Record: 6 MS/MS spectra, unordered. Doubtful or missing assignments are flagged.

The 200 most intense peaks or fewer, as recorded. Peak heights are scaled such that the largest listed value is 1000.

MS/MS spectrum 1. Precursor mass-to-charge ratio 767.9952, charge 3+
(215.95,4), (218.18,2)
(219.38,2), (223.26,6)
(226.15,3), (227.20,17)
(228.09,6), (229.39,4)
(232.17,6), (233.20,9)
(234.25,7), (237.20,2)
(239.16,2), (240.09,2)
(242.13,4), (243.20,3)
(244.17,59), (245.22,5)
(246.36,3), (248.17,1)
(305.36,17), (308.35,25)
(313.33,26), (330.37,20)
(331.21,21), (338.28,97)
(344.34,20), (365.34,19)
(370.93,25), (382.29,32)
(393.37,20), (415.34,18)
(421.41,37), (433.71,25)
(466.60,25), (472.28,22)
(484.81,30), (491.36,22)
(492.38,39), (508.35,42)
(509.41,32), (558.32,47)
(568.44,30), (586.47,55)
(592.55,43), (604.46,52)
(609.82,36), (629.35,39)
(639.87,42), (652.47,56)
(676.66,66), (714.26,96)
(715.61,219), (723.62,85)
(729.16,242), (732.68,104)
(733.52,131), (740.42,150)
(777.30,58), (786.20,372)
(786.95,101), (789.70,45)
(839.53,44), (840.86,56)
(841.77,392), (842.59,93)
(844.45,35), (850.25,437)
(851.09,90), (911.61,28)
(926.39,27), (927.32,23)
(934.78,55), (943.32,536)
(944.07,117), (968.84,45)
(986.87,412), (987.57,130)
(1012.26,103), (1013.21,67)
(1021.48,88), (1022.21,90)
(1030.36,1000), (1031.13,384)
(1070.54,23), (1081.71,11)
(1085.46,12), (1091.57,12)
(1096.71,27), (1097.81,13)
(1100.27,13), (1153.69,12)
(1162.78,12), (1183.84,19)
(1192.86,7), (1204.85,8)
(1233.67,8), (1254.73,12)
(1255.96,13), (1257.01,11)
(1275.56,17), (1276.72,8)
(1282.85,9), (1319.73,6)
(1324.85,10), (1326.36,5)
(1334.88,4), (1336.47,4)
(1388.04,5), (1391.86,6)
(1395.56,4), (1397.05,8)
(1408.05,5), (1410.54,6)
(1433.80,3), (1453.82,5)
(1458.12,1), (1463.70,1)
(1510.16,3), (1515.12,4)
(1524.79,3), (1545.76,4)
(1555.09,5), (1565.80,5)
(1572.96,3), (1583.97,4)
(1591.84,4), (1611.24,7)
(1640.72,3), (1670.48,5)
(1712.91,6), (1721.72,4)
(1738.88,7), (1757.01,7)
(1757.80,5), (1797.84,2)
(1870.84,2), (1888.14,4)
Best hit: DQSSWQNSDASQEVGGH[Carbamidomethyl]QER
Posterior probability: 35%
Other candidates: DQSSWQNSDASQEVGGHQE[Carbamidomethyl]R 35%
These differ only in where the modification sits.
Interpreted peaks (best match):
740.42: y6
370.93: y6(2+)
839.53: y7
484.81: y8(2+)
1096.71: y9
592.55: y10(2+)
729.16: y13(2+)
786.20: y14(2+)
850.25: y15(2+)
943.32: y16(2+)
986.87: y17(2+)
244.17: b2
331.21: b3
732.68: b13(2+)
840.86: y15-18(2+)
714.26: b6-18
723.62: b13-18(2+) or y19-18(3+)
1030.36: y18(2+) or b9-18
1097.81: y9 iso1

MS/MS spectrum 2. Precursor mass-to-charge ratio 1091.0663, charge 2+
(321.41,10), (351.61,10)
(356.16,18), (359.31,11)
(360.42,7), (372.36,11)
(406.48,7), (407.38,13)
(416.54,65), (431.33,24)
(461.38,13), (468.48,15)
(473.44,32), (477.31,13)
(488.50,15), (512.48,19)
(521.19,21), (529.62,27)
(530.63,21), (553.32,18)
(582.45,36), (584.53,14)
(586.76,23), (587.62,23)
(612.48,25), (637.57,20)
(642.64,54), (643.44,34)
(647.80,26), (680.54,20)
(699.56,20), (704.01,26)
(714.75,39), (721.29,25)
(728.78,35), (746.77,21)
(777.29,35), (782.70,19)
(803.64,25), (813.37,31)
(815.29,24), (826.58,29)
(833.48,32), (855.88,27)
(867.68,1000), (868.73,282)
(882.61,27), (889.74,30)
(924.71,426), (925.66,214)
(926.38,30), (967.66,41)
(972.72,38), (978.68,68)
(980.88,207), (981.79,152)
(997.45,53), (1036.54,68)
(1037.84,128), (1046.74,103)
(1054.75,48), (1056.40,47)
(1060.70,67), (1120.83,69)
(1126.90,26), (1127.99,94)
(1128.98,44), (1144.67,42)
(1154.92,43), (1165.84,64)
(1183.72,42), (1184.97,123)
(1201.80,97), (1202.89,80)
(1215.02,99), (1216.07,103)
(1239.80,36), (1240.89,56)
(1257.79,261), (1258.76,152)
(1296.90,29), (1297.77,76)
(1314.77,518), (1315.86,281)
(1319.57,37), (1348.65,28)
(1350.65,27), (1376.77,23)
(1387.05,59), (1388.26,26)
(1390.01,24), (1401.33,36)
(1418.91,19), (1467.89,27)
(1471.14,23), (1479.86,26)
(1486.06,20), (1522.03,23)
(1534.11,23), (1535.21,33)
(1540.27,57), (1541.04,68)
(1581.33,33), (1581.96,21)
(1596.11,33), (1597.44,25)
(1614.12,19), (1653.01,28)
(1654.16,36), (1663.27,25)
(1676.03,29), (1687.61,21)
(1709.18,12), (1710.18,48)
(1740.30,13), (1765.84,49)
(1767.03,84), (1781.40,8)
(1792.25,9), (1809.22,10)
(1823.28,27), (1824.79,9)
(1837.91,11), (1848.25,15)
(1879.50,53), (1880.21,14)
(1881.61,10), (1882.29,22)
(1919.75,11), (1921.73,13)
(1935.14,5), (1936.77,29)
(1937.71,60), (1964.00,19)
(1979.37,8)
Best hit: ELFEEFD[Carbamidomethyl]SFLPGAIIGIAR
Posterior probability: 80%
Other candidates: [Carbamidomethyl]-ELFEEFDSFLPGAIIGIAR 5%
These differ only in where the modification sits.
Interpreted peaks (best match):
416.54: y4
529.62: y5
642.64: y6
867.68: y9
980.88: y10
1127.99: y11
1215.02: y12
1387.05: y13
1534.11: y14
1663.27: y15
967.66: b7
1054.75: b8
1201.80: b9
1314.77: b10
1653.01: b14
1823.28: b16
1036.54: b8-18
1183.72: b9-18
1296.90: b10-18
1522.03: b13-18
868.73: y9 iso1
981.79: y10 iso1
1128.98: y11 iso1
1202.89: b9 iso1
1315.86: b10 iso1
1654.16: b14 iso1

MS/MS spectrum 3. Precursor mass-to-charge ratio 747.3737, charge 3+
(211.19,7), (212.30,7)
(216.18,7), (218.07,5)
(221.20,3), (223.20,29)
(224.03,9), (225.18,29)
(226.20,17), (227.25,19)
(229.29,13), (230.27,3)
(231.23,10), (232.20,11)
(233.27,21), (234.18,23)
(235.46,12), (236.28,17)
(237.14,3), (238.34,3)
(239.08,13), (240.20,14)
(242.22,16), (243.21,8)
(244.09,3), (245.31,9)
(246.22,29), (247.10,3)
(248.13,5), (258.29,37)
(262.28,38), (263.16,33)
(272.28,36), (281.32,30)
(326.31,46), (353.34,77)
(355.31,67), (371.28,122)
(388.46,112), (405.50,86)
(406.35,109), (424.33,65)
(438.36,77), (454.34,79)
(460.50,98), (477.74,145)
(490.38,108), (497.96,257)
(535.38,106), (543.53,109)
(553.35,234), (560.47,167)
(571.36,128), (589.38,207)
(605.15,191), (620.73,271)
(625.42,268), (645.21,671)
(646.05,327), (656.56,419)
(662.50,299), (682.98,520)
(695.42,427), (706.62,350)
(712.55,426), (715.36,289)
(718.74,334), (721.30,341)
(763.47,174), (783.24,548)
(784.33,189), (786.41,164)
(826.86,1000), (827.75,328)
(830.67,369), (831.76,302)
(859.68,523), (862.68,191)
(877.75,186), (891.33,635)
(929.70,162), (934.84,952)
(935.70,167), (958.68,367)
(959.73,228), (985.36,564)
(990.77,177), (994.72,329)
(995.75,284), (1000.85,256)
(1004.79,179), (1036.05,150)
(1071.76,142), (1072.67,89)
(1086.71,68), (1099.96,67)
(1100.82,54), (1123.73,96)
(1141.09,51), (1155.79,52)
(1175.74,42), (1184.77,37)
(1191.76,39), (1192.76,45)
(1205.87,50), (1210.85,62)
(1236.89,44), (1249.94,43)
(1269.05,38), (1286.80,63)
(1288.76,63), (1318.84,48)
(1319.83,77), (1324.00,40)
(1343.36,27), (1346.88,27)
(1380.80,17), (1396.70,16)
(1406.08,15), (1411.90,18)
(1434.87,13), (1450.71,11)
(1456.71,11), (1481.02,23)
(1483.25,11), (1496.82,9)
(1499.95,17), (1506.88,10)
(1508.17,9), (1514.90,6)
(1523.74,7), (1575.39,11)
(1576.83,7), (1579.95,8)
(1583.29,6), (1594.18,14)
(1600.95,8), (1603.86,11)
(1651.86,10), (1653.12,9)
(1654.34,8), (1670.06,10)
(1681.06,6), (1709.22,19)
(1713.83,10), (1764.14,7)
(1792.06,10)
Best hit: [Delta:H(2)C(2)]-SGTTSESGALSLEPSHIGDLQK
Posterior probability: 80%
Other candidates: none
Interpreted peaks:
388.46: y3
560.47: y5
994.72: y9
497.96: y9(2+)
1123.73: y10
662.50: y12(2+)
718.74: y13(2+)
783.24: y15(2+)
826.86: y16(2+)
891.33: y17(2+)
934.84: y18(2+)
985.36: y19(2+)
272.28: b3
589.38: b6
258.29: y2-17
371.28: y3-17
571.36: b6-18
715.36: b8-18
786.41: b9-18

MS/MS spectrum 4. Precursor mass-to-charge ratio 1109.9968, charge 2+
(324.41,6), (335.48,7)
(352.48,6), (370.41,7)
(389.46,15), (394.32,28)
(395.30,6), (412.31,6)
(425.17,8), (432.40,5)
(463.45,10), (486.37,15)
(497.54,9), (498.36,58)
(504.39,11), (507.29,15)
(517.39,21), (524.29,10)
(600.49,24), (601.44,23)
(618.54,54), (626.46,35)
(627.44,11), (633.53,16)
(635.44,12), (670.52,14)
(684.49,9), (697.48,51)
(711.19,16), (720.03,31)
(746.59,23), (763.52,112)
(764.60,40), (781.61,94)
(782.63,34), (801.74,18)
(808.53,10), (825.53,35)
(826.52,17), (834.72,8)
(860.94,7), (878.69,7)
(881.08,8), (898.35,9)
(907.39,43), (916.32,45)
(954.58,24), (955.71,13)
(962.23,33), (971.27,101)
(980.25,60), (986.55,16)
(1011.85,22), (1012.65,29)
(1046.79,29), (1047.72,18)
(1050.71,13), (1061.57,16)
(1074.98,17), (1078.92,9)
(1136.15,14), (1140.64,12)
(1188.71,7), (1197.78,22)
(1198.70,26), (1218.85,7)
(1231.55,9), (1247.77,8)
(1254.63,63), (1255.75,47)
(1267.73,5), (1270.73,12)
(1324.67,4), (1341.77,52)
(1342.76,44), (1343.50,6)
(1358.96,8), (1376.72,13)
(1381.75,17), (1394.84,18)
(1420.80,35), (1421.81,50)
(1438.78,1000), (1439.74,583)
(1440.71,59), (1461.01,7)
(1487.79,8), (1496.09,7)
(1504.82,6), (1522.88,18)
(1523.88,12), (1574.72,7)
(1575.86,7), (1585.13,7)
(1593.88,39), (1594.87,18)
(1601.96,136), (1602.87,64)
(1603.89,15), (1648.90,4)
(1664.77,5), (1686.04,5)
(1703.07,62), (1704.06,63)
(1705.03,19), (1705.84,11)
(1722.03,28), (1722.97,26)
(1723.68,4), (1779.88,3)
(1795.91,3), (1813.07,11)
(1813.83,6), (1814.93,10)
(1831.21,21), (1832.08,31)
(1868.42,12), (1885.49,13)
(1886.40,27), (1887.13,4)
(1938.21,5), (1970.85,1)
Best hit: FIQQTYPSGGE[Carbamidomethyl]EQAQYC[Carbamidomethyl]R
Posterior probability: 50%
Other candidates: FIQQTYPSGGEE[Carbamidomethyl]QAQYC[Carbamidomethyl]R 25%
These differ only in where the modification sits.
Interpreted peaks (best match):
498.36: y3
626.46: y4
697.48: y5
825.53: y6
954.58: y7
1197.78: y9
1254.63: y10
1341.77: y11
1438.78: y12
720.03: y12(2+)
1601.96: y13
980.25: y16(2+)
517.39: b4
618.54: b5
781.61: b6
1593.88: b14
1722.03: b15
1420.80: y12-18
1421.81: y12-17
971.27: y16-18(2+)
600.49: b5-18
763.52: b6-18
627.44: y4 iso1
782.63: b6 iso1
826.52: y6 iso1
955.71: y7 iso1
1255.75: y10 iso1
1342.76: y11 iso1
1439.74: y12 iso1
1594.87: b14 iso1
1602.87: y13 iso1
1722.97: b15 iso1

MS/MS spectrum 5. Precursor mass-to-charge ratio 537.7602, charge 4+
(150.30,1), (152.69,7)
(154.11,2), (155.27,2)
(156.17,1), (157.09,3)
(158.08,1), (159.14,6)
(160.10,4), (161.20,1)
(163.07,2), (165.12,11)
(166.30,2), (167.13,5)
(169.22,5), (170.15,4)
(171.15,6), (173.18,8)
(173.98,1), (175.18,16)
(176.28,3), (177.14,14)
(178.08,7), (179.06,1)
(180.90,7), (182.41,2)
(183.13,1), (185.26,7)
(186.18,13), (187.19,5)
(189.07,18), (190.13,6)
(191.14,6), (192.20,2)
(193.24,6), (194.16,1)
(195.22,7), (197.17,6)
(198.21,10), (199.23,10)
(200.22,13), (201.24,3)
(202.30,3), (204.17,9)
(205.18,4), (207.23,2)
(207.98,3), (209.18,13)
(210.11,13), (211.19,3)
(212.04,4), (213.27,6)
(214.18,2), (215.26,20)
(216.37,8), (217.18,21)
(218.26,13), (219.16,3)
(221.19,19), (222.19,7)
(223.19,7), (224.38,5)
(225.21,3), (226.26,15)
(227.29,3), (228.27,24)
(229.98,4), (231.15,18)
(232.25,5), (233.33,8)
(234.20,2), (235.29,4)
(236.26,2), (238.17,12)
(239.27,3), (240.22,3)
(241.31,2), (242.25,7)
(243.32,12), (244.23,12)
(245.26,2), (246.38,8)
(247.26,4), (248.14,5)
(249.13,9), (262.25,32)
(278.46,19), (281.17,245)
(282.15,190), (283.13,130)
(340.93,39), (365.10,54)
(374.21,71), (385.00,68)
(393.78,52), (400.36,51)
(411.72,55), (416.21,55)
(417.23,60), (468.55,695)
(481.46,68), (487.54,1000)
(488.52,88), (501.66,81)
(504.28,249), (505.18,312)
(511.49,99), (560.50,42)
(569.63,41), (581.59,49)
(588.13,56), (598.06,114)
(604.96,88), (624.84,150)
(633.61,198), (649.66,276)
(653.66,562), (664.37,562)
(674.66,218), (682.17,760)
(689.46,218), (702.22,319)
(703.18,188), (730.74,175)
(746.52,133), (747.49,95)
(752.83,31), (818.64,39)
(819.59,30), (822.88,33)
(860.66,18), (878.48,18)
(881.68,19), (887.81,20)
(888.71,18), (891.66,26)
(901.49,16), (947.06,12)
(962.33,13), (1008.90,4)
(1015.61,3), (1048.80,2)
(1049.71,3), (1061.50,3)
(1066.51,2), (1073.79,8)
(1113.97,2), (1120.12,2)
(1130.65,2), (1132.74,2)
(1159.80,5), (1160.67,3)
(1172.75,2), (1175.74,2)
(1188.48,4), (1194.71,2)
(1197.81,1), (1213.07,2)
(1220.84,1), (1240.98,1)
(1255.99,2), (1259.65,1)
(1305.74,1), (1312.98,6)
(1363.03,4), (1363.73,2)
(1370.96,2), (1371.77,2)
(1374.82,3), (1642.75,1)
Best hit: no peptide assigned

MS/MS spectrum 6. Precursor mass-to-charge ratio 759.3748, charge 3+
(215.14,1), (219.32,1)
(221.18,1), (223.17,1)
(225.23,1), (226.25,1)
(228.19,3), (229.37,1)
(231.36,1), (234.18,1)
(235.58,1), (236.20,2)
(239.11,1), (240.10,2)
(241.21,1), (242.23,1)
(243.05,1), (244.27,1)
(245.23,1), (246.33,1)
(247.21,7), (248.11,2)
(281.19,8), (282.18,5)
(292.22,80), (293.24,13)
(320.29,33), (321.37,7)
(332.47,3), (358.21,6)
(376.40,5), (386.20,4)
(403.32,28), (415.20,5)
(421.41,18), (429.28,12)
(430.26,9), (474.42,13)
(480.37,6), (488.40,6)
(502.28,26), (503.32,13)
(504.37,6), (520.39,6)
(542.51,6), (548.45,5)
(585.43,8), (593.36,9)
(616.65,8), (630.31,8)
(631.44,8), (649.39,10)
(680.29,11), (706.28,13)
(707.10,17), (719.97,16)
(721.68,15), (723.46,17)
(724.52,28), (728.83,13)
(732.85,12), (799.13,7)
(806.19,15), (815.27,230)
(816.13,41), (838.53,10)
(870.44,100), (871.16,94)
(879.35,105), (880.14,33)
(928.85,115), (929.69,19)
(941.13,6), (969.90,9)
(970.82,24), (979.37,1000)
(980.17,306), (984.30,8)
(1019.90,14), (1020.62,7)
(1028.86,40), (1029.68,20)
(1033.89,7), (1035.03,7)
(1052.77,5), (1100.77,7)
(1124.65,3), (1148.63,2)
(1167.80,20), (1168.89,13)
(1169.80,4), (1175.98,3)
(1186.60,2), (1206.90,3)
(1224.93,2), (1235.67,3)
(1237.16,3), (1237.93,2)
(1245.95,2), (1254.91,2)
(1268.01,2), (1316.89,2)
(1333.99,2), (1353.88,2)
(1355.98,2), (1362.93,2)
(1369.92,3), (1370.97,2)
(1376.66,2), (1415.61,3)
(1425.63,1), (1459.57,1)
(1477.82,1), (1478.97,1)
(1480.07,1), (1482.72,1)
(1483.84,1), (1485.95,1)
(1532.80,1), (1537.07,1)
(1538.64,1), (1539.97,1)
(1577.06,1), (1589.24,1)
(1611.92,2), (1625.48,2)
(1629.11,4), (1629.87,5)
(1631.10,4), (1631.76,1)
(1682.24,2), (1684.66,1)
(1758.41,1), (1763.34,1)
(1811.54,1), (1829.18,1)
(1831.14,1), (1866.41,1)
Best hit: [Carbamidomethyl]-YVTVQPYTSQSKDEIGFEK
Posterior probability: 35%
Other candidates: none
Interpreted peaks:
815.27: y14(2+)
879.35: y15(2+)
928.85: y16(2+)
979.37: y17(2+)
1028.86: y18(2+)
320.29: b2
970.82: y17-17(2+)
403.32: b3-18
502.28: b4-18
292.22: a2

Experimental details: The sample under study is from Homo sapiens. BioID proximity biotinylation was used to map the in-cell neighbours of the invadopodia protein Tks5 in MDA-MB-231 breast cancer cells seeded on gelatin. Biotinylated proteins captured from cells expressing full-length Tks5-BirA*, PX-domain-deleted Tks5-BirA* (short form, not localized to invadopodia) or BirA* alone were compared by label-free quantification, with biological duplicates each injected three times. The proteins had been digested by trypsin. Data were collected on LTQ Orbitrap Velos. Low-resolution MS/MS; allow 0.5 m/z on fragment masses.